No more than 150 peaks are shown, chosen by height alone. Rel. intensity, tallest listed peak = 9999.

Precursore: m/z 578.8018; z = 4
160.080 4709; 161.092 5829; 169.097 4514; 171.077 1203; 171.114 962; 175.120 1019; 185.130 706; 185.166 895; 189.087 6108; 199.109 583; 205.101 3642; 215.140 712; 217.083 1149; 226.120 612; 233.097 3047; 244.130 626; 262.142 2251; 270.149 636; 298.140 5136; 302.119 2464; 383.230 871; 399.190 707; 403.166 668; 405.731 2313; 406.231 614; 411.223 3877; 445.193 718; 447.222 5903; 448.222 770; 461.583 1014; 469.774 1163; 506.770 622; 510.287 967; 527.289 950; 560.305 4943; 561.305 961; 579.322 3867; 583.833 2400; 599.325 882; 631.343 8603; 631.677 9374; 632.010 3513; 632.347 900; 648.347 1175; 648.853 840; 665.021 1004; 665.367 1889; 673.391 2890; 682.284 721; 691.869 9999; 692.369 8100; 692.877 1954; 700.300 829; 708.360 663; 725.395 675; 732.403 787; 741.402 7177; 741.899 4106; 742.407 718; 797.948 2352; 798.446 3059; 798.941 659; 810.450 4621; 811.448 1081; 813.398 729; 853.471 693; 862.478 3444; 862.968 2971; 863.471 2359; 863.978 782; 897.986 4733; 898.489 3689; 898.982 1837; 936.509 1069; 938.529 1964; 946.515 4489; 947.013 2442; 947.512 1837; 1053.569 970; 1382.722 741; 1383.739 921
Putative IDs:
1) STMTPAEIVSELDKHIIGQDK: confident
PTMs: none | Formula: C99H166N26O35S | Calculated mass: 2311.1730 Da | Matched intensity: 84% | Backbone bonds with an ion: 17 of 20 | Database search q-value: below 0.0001 | Neutral mass: 2311.178 Da | Stretches of unproven order: S1-T2, G18-Q19, D20-K21
Fragment ions:
- y2 +DK, 262.14
- y4 +GQ, 447.22
- y5 +I, 560.31
- y6 +I, 673.39
- y7 +H, 810.45
- y7^2+, 405.73
- y8 +K, 938.53
- y8^2+, 469.77
- y9 +D, 1053.57
- y9^2+, 527.29
- y10^2+ +L, 583.83
- y11^2+ +E, 648.35
- y12 +S, 1382.72
- y12^2+, 691.87
- y12^3+, 461.58
- y13^2+ +V, 741.40
- y14^2+ +I, 797.95
- y15^2+ +E, 862.48
- y16^2+ +A, 897.99
- y17^2+ +P, 946.52
- y17^3+, 631.34
- y18^3+ +T, 665.02
- b2 +ST, 189.09
- y2-H2O, 244.13
- y13-H2O^2+, 732.40
- y15-H2O^2+, 853.47
- b2-H2O, 171.08
- b3-H2O, 302.12
- b4-H2O, 403.17
- b7-H2O, 700.30
- b8-H2O, 813.40
- a2, 161.09
- int PA, 169.10
- int IG, 171.11
- int TP, 199.11
- int TM-CO, 205.10
- int SE, 217.08
- int TM, 233.10
- int PAE, 298.14
- int TPAE, 399.19
- int PAEI, 411.22
- int SELD, 445.19
- y7^2+ isotope, 406.23
- y4 isotope, 448.22
- y5 isotope, 561.31
- y17^3+ isotope, 631.68
- y17^3+ 2nd isotope, 632.01
- y17^3+ 3rd isotope, 632.35
- y11^2+ isotope, 648.85
- y12^2+ isotope, 692.37
- y12^2+ 2nd isotope, 692.88
- y13^2+ isotope, 741.90
- y14^2+ isotope, 798.45
- y14^2+ 2nd isotope, 798.94
- y7 isotope, 811.45
- y16^2+ isotope, 898.49
- y17^2+ isotope, 947.01
- y17^2+ 2nd isotope, 947.51

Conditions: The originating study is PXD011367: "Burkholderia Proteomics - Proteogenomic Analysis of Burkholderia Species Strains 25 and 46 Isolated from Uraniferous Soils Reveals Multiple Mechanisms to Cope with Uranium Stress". The sample originates from Burkholderia sp. H5.7(2011). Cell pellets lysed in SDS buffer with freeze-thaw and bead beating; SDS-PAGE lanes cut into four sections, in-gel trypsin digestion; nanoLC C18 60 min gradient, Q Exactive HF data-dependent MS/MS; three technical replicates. Recorded for this sample: strain: SRS-46; genome: SAMN08567954; material: cells; treatment: untreated (no uranium); dose: 0 µM uranium; time: 1 day; medium: 4 M medium with 0.04% yeast extract. Cleavage enzyme: trypsin.